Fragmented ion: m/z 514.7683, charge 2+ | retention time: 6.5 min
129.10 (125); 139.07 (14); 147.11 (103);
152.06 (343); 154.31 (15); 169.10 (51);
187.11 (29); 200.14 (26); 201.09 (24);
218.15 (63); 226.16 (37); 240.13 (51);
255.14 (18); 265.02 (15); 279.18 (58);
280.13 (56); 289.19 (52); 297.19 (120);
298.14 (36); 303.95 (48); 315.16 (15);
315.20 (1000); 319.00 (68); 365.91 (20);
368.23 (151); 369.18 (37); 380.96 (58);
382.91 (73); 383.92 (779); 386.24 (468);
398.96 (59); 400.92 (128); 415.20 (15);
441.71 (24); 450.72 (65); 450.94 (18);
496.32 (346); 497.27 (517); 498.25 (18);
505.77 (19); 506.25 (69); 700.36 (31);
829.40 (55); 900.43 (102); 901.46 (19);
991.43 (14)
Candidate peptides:
1) KAEEMHRK	90%
Molecular formula: C42H73N15O13S | Calculated monoisotopic mass: 1027.5233 Da | Explained intensity: 12% | Precursor neutral mass: 1027.522 Da
Annotation:
129.10 (125) y1-18; 139.07 (14) n/a; 147.11 (103) y1;
152.06 (343) n/a; 154.31 (15) n/a; 169.10 (51) n/a;
187.11 (29) n/a; 200.14 (26) b2; 201.09 (24) n/a;
218.15 (63) n/a; 226.16 (37) n/a; 240.13 (51) n/a;
255.14 (18) n/a; 265.02 (15) n/a; 279.18 (58) n/a;
280.13 (56) n/a; 289.19 (52) n/a; 297.19 (120) n/a;
298.14 (36) n/a; 303.95 (48) n/a; 315.16 (15) n/a;
315.20 (1000) n/a; 319.00 (68) n/a; 365.91 (20) n/a;
368.23 (151) n/a; 369.18 (37) n/a; 380.96 (58) n/a;
382.91 (73) n/a; 383.92 (779) n/a; 386.24 (468) n/a;
398.96 (59) n/a; 400.92 (128) n/a; 415.20 (15) y6(2+);
441.71 (24) b7(2+); 450.72 (65) y7(2+); 450.94 (18) n/a;
496.32 (346) n/a; 497.27 (517) n/a; 498.25 (18) n/a;
505.77 (19) prec-18(2+); 506.25 (69) prec-17(2+); 700.36 (31) y5;
829.40 (55) y6; 900.43 (102) y7; 901.46 (19) n/a;
991.43 (14) n/a

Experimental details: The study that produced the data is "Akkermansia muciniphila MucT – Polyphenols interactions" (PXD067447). This one is from Akkermansia muciniphila ATCC BAA-835. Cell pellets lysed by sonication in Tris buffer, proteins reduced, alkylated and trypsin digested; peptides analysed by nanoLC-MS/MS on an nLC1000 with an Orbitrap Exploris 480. Conditions of this sample: strain: MucT (ATCC BAA-835); material: cells; medium: basal medium; treatment: vehicle control; time: 21 h. The sample was digested using trypsin. Precursors were fragmented using HCD; instrument: Orbitrap Exploris 480.